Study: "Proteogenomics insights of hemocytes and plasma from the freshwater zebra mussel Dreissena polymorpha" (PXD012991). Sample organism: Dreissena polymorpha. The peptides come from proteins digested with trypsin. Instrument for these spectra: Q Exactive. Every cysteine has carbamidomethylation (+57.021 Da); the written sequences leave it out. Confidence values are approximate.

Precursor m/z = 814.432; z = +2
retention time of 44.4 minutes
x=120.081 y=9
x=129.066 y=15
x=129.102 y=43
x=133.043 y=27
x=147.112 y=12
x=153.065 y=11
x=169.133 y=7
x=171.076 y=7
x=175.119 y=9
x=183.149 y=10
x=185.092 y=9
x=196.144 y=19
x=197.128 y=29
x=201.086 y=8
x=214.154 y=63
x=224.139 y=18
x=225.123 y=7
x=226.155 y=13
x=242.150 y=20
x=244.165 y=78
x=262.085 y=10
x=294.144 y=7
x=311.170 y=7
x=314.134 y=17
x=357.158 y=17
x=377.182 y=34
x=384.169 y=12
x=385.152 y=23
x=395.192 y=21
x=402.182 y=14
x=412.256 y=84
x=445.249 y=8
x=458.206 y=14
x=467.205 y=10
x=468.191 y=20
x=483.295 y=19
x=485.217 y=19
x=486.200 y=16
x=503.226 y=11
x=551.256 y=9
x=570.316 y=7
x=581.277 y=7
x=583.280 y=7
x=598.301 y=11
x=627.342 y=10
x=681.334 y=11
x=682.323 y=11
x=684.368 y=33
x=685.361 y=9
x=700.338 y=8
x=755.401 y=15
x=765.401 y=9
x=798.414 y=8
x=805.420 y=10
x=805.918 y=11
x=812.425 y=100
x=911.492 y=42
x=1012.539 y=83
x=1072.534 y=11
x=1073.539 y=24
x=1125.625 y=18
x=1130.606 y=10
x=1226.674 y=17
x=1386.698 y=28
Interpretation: QICTITVGAGGSAPAPK
Confidence: good, 90%
Could also be: none
Mods: only the fixed ones
Chemical formula: C69H118N20O23S
Calculated mass: 1626.8399 Da
Intensity explained: 70%
Cleavages seen: 14 of 16
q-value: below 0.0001
Protein match: Dihydrolipoyllysine-residue succinyltransferase component of 2-oxoglutarate dehydrogenase complex, mitochondrial (DPMN_101285, A0A9D4R9Y1)
Protein positions: 148-164
Organism: Dreissena polymorpha
Residues the ladder does not order: Q1-I2, P14-A15
Assigned peaks: 812.425 -> y10 | 412.256 -> y4 | 1012.539 -> y12 | 244.165 -> y2 | 214.154 -> a2 | 129.102 -> y1-H2O | 911.492 -> y11 | 684.368 -> y8 | 1386.698 -> y15 | 133.043 -> immonium C(cam) | 385.152 -> b3-NH3 | 242.150 -> b2 | 485.217 -> b4-H2O | 483.295 -> y5 | 224.139 -> b2-H2O | 1125.625 -> y13 | 1226.674 -> y14 | 486.200 -> b4-NH3 | 129.066 -> int. GA | 755.401 -> y9 | 402.182 -> b3 | 226.155 -> y2-H2O | 147.112 -> y1 | 384.169 -> b3-H2O | 598.301 -> b5-H2O | 805.918 -> p-NH3++ | 503.226 -> b4 | 627.342 -> y7 | 805.420 -> p-H2O++ | 262.085 -> int. CT | 700.338 -> b6-NH3 | 798.414 -> b7-H2O | 225.123 -> b2-NH3 | 570.316 -> y6